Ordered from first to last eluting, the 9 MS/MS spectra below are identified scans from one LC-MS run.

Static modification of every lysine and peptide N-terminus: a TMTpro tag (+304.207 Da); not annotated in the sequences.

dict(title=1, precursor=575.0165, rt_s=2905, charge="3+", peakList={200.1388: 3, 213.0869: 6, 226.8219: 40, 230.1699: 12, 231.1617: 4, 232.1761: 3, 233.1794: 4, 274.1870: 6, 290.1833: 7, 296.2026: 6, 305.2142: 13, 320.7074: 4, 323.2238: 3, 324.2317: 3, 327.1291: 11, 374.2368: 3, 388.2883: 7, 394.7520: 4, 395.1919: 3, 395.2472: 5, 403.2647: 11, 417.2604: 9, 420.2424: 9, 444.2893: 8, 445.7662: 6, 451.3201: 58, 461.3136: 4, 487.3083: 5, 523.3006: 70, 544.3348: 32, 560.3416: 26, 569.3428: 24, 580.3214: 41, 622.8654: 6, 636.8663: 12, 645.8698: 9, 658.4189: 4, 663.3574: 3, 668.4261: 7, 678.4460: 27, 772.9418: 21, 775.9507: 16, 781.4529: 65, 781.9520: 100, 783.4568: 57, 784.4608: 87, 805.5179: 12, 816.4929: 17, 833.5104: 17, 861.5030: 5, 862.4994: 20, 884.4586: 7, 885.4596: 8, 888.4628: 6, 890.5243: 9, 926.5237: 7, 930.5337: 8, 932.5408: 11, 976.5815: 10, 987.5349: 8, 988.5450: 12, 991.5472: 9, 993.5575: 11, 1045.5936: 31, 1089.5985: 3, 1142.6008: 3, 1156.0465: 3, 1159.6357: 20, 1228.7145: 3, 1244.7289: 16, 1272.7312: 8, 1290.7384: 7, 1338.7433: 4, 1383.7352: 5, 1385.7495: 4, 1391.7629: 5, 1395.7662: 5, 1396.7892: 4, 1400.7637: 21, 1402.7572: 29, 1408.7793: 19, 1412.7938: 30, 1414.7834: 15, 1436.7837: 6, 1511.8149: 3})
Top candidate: RITGTPDNLK
P(correct): 99%
Also possible: none in contention
PTMs: only the fixed ones | Elemental formula: C63[13C]14H133N17[15N]4O22 | Calculated monoisotopic mass: 1722.0285 Da | Protein's organism: Bdellovibrio bacteriovorus | Precursor neutral mass: 1722.028 Da
Labelled peaks:
- 451.3201: y1
- 678.4460: y3
- 890.5243: y5
- 445.7662: y5++
- 461.3136: b1
- 231.1617: b1++
- 833.5104: b5
- 417.2604: b5++
- 1045.5936: b7
- 523.3006: b7++
- 1159.6357: b8
- 580.3214: b8++
- 1272.7312: b9
- 636.8663: b9++
- 622.8654: y9-H2O++
- 658.4189: b3-NH3
- 816.4929: b5-NH3
- 1142.6008: b8-NH3
- 805.5179: a5
- 1244.7289: a9
- 569.3428: prec-NH3+++
- 327.1291: int. PDN
- 305.2142: cleaved tag

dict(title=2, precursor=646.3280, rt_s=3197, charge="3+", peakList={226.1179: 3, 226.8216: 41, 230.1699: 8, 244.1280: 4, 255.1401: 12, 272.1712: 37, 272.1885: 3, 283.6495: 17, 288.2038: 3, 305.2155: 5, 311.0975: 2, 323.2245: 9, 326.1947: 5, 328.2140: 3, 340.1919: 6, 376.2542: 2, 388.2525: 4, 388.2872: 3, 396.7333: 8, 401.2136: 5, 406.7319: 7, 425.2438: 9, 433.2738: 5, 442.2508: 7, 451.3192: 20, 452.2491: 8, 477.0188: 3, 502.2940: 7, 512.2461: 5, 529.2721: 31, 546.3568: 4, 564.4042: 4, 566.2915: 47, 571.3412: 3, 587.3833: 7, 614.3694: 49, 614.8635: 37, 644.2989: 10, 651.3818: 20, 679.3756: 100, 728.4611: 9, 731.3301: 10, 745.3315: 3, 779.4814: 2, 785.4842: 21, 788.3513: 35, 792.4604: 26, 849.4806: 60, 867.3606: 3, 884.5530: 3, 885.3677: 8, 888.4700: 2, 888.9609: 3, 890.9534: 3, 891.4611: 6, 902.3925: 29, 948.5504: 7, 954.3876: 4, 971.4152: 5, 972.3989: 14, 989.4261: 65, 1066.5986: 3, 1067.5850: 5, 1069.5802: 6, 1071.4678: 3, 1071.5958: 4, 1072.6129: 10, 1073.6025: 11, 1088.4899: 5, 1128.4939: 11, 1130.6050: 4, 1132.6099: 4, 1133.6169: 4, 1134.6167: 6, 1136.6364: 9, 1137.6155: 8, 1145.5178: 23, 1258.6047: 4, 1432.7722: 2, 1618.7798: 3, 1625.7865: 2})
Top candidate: M[+15.9949]GGLLGVSNGSDQEPR
P(correct): 99%
Also possible: none in contention
PTMs: oxidation on M1 | Elemental formula: C73[13C]7H134N22[15N]2O29S | Calculated monoisotopic mass: 1935.9645 Da | Protein's organism: Bdellovibrio bacteriovorus | Precursor neutral mass: 1935.962 Da
Labelled peaks:
- 272.1712: y2
- 401.2136: y3
- 529.2721: y4
- 644.2989: y5
- 731.3301: y6
- 788.3513: y7
- 902.3925: y8
- 989.4261: y9
- 1088.4899: y10
- 1145.5178: y11
- 1258.6047: y12
- 452.2491: b1
- 566.2915: b3
- 679.3756: b4
- 792.4604: b5
- 849.4806: b6
- 948.5504: b7
- 512.2461: y4-NH3
- 885.3677: y8-NH3
- 971.4152: y9-H2O
- 972.3989: y9-NH3
- 1071.4678: y10-NH3
- 1128.4939: y11-NH3
- 502.2940: b3-CH4SO
- 728.4611: b5-CH4SO
- 785.4842: b6-CH4SO
- 884.5530: b7-CH4SO
- 651.3818: a4
- 226.1179: int. GVS-H2O
- 244.1280: int. GVS
- 305.2155: cleaved tag

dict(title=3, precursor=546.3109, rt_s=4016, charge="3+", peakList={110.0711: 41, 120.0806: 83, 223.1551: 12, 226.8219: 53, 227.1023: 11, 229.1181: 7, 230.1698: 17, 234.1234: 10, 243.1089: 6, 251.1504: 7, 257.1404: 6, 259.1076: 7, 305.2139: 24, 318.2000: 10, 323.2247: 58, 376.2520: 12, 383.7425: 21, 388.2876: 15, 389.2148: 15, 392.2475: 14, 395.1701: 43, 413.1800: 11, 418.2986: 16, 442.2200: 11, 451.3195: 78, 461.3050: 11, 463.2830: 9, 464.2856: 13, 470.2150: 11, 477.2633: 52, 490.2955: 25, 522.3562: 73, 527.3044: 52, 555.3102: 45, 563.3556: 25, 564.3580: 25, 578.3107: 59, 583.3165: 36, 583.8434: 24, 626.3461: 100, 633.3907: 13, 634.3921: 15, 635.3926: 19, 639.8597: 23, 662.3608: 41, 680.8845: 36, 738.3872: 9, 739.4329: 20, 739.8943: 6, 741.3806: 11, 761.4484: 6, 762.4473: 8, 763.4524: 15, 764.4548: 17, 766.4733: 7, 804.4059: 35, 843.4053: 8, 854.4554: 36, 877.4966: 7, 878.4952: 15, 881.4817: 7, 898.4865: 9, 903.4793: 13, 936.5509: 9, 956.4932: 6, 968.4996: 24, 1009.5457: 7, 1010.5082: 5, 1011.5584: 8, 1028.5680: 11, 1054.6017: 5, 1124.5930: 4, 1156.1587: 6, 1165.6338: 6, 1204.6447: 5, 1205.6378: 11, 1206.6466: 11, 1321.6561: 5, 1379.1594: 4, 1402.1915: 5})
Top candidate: SYALDNFAK
P(correct): 99%
Also possible: none in contention
PTMs: only the fixed ones | Elemental formula: C63[13C]14H119N13[15N]4O21 | Calculated monoisotopic mass: 1635.9118 Da | Protein's organism: Bdellovibrio bacteriovorus | Precursor neutral mass: 1635.911 Da
Labelled peaks:
- 451.3195: y1
- 522.3562: y2
- 898.4865: y5
- 392.2475: b1
- 555.3102: b2
- 626.3461: b3
- 739.4329: b4
- 854.4554: b5
- 968.4996: b6
- 120.0806: immonium F
- 305.2139: cleaved tag

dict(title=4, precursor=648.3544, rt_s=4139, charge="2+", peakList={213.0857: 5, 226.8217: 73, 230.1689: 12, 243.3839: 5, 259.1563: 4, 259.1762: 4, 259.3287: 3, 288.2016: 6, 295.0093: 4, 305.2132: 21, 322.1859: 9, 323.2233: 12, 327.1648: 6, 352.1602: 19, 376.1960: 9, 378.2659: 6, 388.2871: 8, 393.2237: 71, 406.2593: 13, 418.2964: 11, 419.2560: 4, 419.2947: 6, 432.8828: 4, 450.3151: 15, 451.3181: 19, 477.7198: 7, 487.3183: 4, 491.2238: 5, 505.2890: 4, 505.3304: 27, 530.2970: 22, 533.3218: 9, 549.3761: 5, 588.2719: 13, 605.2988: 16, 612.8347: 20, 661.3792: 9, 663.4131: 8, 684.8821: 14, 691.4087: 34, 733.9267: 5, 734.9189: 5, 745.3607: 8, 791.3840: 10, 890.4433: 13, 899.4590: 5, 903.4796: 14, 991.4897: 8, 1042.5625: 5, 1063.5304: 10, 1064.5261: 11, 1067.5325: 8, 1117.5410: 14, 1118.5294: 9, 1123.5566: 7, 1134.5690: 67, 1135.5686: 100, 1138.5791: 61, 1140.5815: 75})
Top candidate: TVWPDRFA
P(correct): 98%
Also possible: none in contention
PTMs: only the fixed ones | Elemental formula: C55[13C]7H91N13[15N]2O15 | Calculated monoisotopic mass: 1294.6995 Da | Protein's organism: Bdellovibrio bacteriovorus | Precursor neutral mass: 1294.694 Da
Labelled peaks:
- 393.2237: y3
- 605.2988: y5
- 791.3840: y6
- 890.4433: y7
- 406.2593: b1
- 505.3304: b2
- 691.4087: b3
- 903.4796: b5
- 530.2970: b6++
- 376.1960: y3-NH3
- 491.2238: y4-NH3
- 588.2719: y5-NH3
- 487.3183: b2-H2O
- 1042.5625: b6-NH3
- 378.2659: a1
- 663.4131: a3
- 305.2132: cleaved tag

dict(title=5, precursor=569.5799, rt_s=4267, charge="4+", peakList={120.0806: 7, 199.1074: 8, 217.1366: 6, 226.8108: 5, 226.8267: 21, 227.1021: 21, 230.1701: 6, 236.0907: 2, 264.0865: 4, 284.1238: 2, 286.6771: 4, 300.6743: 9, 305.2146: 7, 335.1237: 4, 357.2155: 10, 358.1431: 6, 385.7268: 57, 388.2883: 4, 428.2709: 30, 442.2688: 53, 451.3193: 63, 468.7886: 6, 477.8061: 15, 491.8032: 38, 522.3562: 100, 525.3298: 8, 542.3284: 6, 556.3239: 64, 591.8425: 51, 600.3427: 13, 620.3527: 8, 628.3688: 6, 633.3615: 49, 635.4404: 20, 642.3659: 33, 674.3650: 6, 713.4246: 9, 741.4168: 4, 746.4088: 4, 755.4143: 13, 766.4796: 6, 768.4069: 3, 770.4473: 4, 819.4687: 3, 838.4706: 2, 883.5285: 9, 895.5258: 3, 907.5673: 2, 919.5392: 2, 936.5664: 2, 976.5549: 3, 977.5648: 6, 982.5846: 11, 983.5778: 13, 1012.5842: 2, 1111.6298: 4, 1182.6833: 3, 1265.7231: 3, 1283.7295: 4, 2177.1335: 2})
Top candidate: ASHLGLVEATPEMIAK
P(correct): 99%
Also possible: none in contention
PTMs: only the fixed ones | Elemental formula: C89[13C]14H173N21[15N]4O29S | Calculated monoisotopic mass: 2274.2903 Da | Protein's organism: Bdellovibrio bacteriovorus | Precursor neutral mass: 2274.290 Da
Labelled peaks:
- 451.3193: y1
- 522.3562: y2
- 635.4404: y3
- 766.4796: y4
- 895.5258: y5
- 600.3427: b3
- 300.6743: b3++
- 713.4246: b4
- 357.2155: b4++
- 770.4473: b5
- 385.7268: b5++
- 883.5285: b6
- 442.2688: b6++
- 491.8032: b7++
- 556.3239: b8++
- 1182.6833: b9
- 591.8425: b9++
- 1283.7295: b10
- 642.3659: b10++
- 755.4143: b12++
- 1265.7231: b10-H2O
- 633.3615: b10-H2O++
- 746.4088: b12-H2O++
- 199.1074: int. TP
- 227.1021: int. PE
- 358.1431: int. PEM
- 305.2146: cleaved tag

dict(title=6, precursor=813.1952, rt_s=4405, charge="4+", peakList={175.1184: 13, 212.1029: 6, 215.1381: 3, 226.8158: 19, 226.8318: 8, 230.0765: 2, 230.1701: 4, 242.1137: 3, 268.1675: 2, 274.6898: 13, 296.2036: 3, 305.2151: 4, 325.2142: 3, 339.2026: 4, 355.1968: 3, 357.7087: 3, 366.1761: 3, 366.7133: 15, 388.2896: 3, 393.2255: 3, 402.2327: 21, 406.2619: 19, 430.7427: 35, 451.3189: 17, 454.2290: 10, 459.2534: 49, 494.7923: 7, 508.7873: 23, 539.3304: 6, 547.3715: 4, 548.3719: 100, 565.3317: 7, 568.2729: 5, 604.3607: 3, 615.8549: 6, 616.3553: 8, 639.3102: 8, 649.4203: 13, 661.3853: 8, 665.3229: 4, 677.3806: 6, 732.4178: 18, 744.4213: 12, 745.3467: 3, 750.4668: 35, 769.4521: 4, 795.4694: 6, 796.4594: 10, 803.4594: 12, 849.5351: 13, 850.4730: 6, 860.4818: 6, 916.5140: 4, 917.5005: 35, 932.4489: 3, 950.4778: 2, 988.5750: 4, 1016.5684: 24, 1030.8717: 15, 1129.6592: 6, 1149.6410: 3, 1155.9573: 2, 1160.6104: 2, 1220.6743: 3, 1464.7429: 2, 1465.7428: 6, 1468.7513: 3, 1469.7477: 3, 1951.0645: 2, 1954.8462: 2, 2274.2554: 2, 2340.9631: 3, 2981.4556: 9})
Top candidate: TPTGAAGGVLTGTYPNPGLADNAVTTPK
P(correct): 99%
Also possible: none in contention
PTMs: only the fixed ones | Elemental formula: C131[13C]14H235N33[15N]4O46 | Calculated monoisotopic mass: 3248.7538 Da | Protein's organism: Bdellovibrio bacteriovorus | Precursor neutral mass: 3248.752 Da
Labelled peaks:
- 451.3189: y1
- 548.3719: y2
- 274.6898: y2++
- 649.4203: y3
- 325.2142: y3++
- 750.4668: y4
- 849.5351: y5
- 1149.6410: y8
- 1220.6743: y9
- 744.4213: y12++
- 406.2619: b1
- 604.3607: b3
- 661.3853: b4
- 732.4178: b5
- 803.4594: b6
- 860.4818: b7
- 917.5005: b8
- 1016.5684: b9
- 1129.6592: b10
- 988.5750: a9
- 212.1029: int. PN
- 215.1381: int. LT
- 230.0765: int. DN
- 268.1675: int. PGL
- 339.2026: int. PGLA
- 366.1761: int. PNPG
- 454.2290: int. PGLAD
- 568.2729: int. PGLADN
- 305.2151: cleaved tag

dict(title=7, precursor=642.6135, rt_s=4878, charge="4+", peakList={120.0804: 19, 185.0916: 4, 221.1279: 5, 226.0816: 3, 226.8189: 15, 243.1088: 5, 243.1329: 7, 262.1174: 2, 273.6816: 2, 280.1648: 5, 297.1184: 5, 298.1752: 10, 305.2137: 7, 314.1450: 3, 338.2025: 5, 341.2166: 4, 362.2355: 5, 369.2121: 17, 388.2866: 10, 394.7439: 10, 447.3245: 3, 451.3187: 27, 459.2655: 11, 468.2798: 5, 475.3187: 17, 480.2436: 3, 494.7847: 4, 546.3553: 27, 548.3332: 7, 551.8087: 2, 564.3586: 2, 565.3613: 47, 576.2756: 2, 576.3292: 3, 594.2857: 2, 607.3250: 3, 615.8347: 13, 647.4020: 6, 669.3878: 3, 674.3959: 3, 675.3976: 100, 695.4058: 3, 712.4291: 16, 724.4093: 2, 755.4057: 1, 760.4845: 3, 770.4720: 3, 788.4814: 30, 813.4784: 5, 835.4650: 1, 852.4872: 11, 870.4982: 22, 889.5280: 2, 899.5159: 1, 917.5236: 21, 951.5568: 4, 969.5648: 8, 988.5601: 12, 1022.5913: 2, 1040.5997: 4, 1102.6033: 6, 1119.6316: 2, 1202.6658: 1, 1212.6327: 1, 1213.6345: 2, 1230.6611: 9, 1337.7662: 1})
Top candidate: GLAELEANQPSLAVGTFNK
P(correct): 99%
Also possible: none in contention
PTMs: only the fixed ones | Elemental formula: C102[13C]14H189N25[15N]4O35 | Calculated monoisotopic mass: 2566.4252 Da | Protein's organism: Bdellovibrio bacteriovorus | Precursor neutral mass: 2566.425 Da
Labelled peaks:
- 451.3187: y1
- 565.3613: y2
- 712.4291: y3
- 813.4784: y4
- 870.4982: y5
- 969.5648: y6
- 1040.5997: y7
- 1337.7662: y10
- 669.3878: y10++
- 362.2355: b1
- 475.3187: b2
- 546.3553: b3
- 675.3976: b4
- 788.4814: b5
- 917.5236: b6
- 988.5601: b7
- 1102.6033: b8
- 1230.6611: b9
- 548.3332: y2-NH3
- 695.4058: y3-NH3
- 852.4872: y5-H2O
- 951.5568: y6-H2O
- 1022.5913: y7-H2O
- 724.4093: y11-H2O++
- 770.4720: b5-H2O
- 899.5159: b6-H2O
- 1213.6345: b9-NH3
- 447.3245: a2
- 647.4020: a4
- 760.4845: a5
- 889.5280: a6
- 1202.6658: a9
- 185.0916: int. PS
- 243.1088: int. NQ
- 243.1329: int. EL
- 262.1174: int. FN
- 280.1648: int. PSL-H2O
- 298.1752: int. PSL
- 314.1450: int. ANQ
- 341.2166: int. LAVG
- 369.2121: int. PSLA
- 468.2798: int. PSLAV
- 120.0804: immonium F
- 305.2137: cleaved tag

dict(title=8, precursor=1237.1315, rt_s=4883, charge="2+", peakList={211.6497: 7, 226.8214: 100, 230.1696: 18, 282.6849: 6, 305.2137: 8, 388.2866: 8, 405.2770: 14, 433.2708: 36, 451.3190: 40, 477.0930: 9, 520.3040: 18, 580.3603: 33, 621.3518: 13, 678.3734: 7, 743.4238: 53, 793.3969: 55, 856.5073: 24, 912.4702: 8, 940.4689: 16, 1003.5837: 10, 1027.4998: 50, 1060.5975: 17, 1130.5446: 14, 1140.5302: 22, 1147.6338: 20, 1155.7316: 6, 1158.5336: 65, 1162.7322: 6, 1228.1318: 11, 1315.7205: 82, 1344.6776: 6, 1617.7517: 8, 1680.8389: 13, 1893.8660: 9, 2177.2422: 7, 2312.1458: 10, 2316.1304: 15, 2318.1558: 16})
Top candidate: QSTGDFSMPASGFLYEK
P(correct): 99%
Also possible: none in contention
PTMs: only the fixed ones | Elemental formula: C99[13C]14H171N21[15N]4O34S | Calculated monoisotopic mass: 2472.2492 Da | Protein's organism: Bdellovibrio bacteriovorus | Precursor neutral mass: 2472.248 Da
Labelled peaks:
- 451.3190: y1
- 580.3603: y2
- 743.4238: y3
- 856.5073: y4
- 1003.5837: y5
- 1060.5975: y6
- 1147.6338: y7
- 1315.7205: y9
- 433.2708: b1
- 520.3040: b2
- 621.3518: b3
- 678.3734: b4
- 793.3969: b5
- 940.4689: b6
- 1027.4998: b7
- 1158.5336: b8
- 1617.7517: b13
- 1140.5302: b8-H2O
- 405.2770: a1
- 912.4702: a6
- 1130.5446: a8
- 1228.1318: prec-H2O++
- 305.2137: cleaved tag

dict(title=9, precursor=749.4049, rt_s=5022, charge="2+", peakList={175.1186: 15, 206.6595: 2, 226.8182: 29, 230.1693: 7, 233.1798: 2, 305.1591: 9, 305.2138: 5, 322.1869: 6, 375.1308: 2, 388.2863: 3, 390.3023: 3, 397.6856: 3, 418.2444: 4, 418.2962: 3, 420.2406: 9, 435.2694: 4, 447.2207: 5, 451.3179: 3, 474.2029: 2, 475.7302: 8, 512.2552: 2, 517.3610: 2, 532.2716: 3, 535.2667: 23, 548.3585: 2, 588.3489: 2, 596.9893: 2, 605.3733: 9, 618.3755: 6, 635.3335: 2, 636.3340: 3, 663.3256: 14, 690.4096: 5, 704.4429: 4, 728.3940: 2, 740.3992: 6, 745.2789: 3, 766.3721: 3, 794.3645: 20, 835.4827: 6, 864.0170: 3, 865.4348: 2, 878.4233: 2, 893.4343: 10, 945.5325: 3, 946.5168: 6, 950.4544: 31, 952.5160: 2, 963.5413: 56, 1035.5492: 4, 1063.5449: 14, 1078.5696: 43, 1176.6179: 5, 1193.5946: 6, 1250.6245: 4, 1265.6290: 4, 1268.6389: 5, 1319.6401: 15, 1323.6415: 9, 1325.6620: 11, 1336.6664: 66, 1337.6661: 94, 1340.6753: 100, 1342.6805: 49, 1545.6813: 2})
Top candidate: DDQMVGLLFR
P(correct): 99%
Also possible: none in contention
PTMs: only the fixed ones | Elemental formula: C60[13C]7H109N15[15N]2O19S | Calculated monoisotopic mass: 1496.7982 Da | Protein's organism: Bdellovibrio bacteriovorus | Precursor neutral mass: 1496.795 Da
Labelled peaks:
- 175.1186: y1
- 322.1869: y2
- 435.2694: y3
- 548.3585: y4
- 605.3733: y5
- 704.4429: y6
- 835.4827: y7
- 418.2444: y7++
- 963.5413: y8
- 1078.5696: y9
- 420.2406: b1
- 535.2667: b2
- 663.3256: b3
- 794.3645: b4
- 893.4343: b5
- 950.4544: b6
- 1063.5449: b7
- 1176.6179: b8
- 305.1591: y2-NH3
- 588.3489: y5-NH3
- 946.5168: y8-NH3
- 635.3335: a3
- 766.3721: a4
- 865.4348: a5
- 1035.5492: a7
- 740.3992: prec-H2O++
- 375.1308: int. DQM
- 474.2029: int. DQMV
- 305.2138: cleaved tag

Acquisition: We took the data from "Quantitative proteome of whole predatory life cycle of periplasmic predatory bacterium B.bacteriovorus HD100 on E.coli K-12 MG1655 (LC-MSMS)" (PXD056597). Organism(s): Bdellovibrio bacteriovorus HD100. Sample details: strain: HD100 and K-12 MG1655; material: cell pellet; genotype: wild type; medium: Ca/HEPES buffer. For digestion, trypsin was used. Instrument = Orbitrap Fusion Lumos.